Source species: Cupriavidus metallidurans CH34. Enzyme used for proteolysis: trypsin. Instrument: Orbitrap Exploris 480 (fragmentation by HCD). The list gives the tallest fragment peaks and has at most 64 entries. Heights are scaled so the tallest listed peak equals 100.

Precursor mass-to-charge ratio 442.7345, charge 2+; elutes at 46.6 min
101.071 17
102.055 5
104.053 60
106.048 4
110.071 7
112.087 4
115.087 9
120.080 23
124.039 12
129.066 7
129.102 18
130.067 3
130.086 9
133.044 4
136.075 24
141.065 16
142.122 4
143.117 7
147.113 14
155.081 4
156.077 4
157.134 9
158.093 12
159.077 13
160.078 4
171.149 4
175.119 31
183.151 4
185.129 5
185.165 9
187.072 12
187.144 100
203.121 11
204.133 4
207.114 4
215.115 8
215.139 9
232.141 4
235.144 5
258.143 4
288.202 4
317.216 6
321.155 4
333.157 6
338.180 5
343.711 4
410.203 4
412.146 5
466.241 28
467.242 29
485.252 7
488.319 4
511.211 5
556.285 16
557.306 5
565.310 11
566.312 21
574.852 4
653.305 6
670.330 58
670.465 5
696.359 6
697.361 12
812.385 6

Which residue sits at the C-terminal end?
R = arginine.

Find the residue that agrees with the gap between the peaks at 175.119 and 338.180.
The residue mass of tyrosine (Y) is 163.063, which matches the gap of 163.061.

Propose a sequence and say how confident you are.
TLNAFYR, probability 99%

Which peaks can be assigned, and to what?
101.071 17 unknown
102.055 5 unknown
104.053 60 unknown
106.048 4 unknown
110.071 7 unknown
112.087 4 Imm-R-NH3
115.087 9 unknown
120.080 23 Imm-F
124.039 12 unknown
129.066 7 unknown
129.102 18 unknown
130.067 3 unknown
130.086 9 unknown
133.044 4 unknown
136.075 24 Imm-Y
141.065 16 unknown
142.122 4 unknown
143.117 7 unknown
147.113 14 unknown
155.081 4 unknown
156.077 4 unknown
157.134 9 unknown
158.093 12 y_1-NH3
159.077 13 unknown
160.078 4 unknown
171.149 4 unknown
175.119 31 y_1
183.151 4 unknown
185.129 5 unknown
185.165 9 unknown
187.072 12 unknown
187.144 100 a_2
203.121 11 unknown
204.133 4 unknown
207.114 4 unknown
215.115 8 unknown
215.139 9 b_2
232.141 4 unknown
235.144 5 unknown
258.143 4 unknown
288.202 4 unknown
317.216 6 unknown
321.155 4 y_2-NH3
333.157 6 internal-NAF
338.180 5 y_2
343.711 4 unknown
410.203 4 unknown
412.146 5 unknown
466.241 28 unknown
467.242 29 y_3-H2O
485.252 7 y_3
488.319 4 unknown
511.211 5 unknown
556.285 16 y_4
557.306 5 unknown
565.310 11 unknown
566.312 21 unknown
574.852 4 unknown
653.305 6 y_5-NH3
670.330 58 y_5
670.465 5 unknown
696.359 6 unknown
697.361 12 unknown
812.385 6 unknown

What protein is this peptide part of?
Transcriptional regulator, GntR family (Rmet_5550, Q1LBR7), residues 175 to 181.

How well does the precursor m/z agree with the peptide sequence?
The m/z should be 442.7349 in theory, so the error is -0.9 ppm.

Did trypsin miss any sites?
No site was missed.